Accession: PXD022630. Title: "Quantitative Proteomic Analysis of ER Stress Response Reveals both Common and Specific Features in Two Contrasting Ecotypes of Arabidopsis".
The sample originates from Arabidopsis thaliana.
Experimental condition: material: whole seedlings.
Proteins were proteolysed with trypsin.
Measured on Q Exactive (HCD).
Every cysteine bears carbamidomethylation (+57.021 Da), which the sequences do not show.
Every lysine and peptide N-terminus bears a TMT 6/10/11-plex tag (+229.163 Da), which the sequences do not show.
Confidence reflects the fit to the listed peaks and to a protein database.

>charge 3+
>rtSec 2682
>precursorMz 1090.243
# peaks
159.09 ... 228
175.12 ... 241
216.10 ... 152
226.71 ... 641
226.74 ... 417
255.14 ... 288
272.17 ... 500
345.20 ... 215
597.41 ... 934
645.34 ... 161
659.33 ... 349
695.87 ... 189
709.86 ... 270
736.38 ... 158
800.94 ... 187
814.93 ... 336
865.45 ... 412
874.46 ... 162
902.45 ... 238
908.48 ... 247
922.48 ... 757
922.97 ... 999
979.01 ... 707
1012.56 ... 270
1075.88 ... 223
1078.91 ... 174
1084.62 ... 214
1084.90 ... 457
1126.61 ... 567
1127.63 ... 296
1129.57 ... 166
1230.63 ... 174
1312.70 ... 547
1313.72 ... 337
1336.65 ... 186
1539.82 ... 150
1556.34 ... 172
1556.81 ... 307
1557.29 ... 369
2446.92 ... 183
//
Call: DSTMVRPATETPITNLWNSNVDLVIPR
Confidence: 90%
Alternatives: nothing close
Modifications: only the fixed ones
Calculated monoisotopic mass: 3267.7125 Da
Intensity explained: 66%
Cleavages seen: 12 of 26
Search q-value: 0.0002
Order not fixed by the main ion series: S2-E10, P12-I13, S19-D22, L23-I25
Peak assignments:
m/z 922.97: b15++ M+1
m/z 597.41: y5
m/z 922.48: b15++
m/z 979.01: b16++
m/z 1126.61: y10
m/z 1312.70: y11
m/z 272.17: y2
m/z 865.45: b14++
m/z 659.33: b10++
m/z 1313.72: y11 M+1
m/z 814.93: b13++
m/z 1127.63: y10 M+1
m/z 255.14: y2-NH3
m/z 709.86: b11++
m/z 1012.56: y9
m/z 175.12: y1
m/z 902.45: b6-NH3
m/z 159.09: imm(W)
m/z 345.20: b1
m/z 1336.65: b22++
m/z 216.10: internal-TN
m/z 1539.82: y13